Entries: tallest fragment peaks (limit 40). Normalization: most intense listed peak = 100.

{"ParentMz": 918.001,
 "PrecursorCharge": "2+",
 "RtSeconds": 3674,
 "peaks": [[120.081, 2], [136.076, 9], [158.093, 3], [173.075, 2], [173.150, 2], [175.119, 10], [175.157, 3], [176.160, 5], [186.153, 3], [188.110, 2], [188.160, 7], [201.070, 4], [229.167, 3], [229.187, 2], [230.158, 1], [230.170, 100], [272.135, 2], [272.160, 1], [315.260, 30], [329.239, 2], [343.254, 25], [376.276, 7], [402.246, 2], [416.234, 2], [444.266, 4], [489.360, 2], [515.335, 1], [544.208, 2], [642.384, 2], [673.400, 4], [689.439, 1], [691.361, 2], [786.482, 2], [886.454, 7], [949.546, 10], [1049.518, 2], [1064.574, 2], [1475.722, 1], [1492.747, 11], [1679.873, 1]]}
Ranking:
1. (+229.16)-LPCVEDYLSAILNR 99%
Modified residues: a TMT 6/10/11-plex tag on the N-terminus; Molecular formula: C79[13C]4H136N19[15N]O24S; Calculated mass: 1833.9862 Da; Explained intensity: 81%; Cleavages seen: 9 of 13; Source protein: Albumin (Alb, P07724); Order taken from the database: P2-V4, S9-A10, L12-N13
Labelled peaks:
136.076 imm(Y)
158.093 y(1)-NH3
173.075 int. PC-CO
175.119 y(1)
201.070 int. PC
230.170 intact tag
272.135 y(2)-NH3
272.160 int. LSA
315.260 a(1)
343.254 b(1)
402.246 y(3)
515.335 y(4)
544.208 int. PCVED
642.384 b(4)
673.400 y(6)
786.482 y(7)
886.454 b(6)
949.546 y(8)
1049.518 b(7)
1064.574 y(9)
1475.722 y(13)-NH3
1492.747 y(13)

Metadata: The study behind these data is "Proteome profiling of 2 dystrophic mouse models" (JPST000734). This sample is of Mus musculus origin. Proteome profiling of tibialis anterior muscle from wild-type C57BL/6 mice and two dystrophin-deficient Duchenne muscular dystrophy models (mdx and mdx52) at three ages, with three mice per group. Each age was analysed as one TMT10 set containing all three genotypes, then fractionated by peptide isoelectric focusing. Sample conditions: strain: C57BL/6 background; material: tibialis anterior muscle; health: mixed: healthy and Duchenne muscular dystrophy models; time: 16 weeks of age; multiplexed genotypes: wild type, mdx, mdx52 (3 mice each); fraction: IEF fraction 35. Enzyme used for proteolysis: trypsin. Instrument: Q Exactive; fragmentation: HCD.